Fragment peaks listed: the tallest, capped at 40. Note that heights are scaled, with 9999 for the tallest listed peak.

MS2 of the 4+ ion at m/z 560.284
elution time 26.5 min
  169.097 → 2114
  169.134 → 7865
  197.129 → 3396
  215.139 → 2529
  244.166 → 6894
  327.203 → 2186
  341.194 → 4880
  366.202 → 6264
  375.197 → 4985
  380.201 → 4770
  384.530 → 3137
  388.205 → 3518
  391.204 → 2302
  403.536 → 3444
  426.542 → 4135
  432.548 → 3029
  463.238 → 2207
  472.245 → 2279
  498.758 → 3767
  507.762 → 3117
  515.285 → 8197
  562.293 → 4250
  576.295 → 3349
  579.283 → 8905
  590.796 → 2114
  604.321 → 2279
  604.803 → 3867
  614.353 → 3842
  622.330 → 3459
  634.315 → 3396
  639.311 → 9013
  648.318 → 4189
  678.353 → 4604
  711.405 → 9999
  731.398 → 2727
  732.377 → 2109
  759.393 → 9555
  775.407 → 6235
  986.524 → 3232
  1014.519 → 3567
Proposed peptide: PSRPPSHPSAHGSPAPVSTM(+15.99)PK
Confidence: very strong
PTMs: oxidation on M20
Backbone bonds with an ion: 13 of 21
From protein: Ataxin-2 (ATXN2, Q99700)
Protein positions: 592-613
Annotation:
711.405	y7-CH4SO
759.393	b7
639.311	b13-H2O^2+
579.283	y5
515.285	y5-CH4SO
169.134	internal PV-CO
244.166	y2
775.407	y7
341.194	b3
380.201	b7^2+
678.353	y6
648.318	b13^2+
604.803	b12^2+
614.353	y6-CH4SO
498.758	b10-H2O^2+
1014.519	b10
388.205	y7^2+
622.330	b6
403.536	b12^3+
197.129	internal PV
576.295	b11^2+
986.524	a10
384.530	b11^3+
507.762	b10^2+
432.548	b13^3+
731.398	a7
391.204	y3
472.245	b9^2+
604.321	b6-H2O
463.238	b9-H2O^2+
327.203	y3-CH4SO
169.097	internal PA

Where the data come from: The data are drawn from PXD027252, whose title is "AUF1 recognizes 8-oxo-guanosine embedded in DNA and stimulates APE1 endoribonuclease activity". Sample species: Homo sapiens. Experimental condition: treatment: bait: dsDNA with 8-oxo-riboG. Protease for the digest: trypsin. Note that the data were acquired on Q Exactive with HCD fragmentation.